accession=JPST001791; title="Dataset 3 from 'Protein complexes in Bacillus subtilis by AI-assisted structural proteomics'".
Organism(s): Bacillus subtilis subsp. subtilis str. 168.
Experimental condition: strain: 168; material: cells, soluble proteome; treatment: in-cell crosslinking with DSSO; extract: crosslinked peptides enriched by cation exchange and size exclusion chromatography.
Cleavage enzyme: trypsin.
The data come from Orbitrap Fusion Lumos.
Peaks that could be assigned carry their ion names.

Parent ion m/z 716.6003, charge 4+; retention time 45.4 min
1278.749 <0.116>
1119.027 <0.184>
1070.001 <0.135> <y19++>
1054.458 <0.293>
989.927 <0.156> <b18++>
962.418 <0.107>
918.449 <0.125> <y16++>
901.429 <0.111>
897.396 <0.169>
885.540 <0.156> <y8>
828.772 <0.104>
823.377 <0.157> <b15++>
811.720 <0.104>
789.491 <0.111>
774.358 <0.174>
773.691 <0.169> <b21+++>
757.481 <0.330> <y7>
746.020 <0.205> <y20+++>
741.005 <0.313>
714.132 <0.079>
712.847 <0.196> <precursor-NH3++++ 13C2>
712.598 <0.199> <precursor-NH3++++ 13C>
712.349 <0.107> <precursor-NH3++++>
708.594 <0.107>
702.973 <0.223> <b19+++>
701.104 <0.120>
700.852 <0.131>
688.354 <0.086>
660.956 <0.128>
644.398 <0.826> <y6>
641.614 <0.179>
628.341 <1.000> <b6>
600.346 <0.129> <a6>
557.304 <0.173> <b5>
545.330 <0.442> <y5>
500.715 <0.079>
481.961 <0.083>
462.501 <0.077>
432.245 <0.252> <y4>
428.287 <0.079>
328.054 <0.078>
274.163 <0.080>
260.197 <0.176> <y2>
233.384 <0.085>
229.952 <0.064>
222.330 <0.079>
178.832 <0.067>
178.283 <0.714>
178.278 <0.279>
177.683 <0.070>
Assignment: RSEIAAPSSEMKNDEM[Oxidation]EGQIVIGDLK, fairly high
Modified residues: oxidation on M16; Chemical formula: C118H199N33O45S2; Theoretical neutral mass: 2862.3739 Da; Error: -0.6 ppm; Bond coverage: 11 of 25; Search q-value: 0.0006; Source protein: Alkaline phosphatase synthesis transcriptional regulatory protein PhoP (phoP, P13792); Location: 120-145; Organism: Bacillus subtilis; Residues the ladder does not order: R1-A5, S8-E10, M11-E15, M16-G18, G23-D24, L25-K26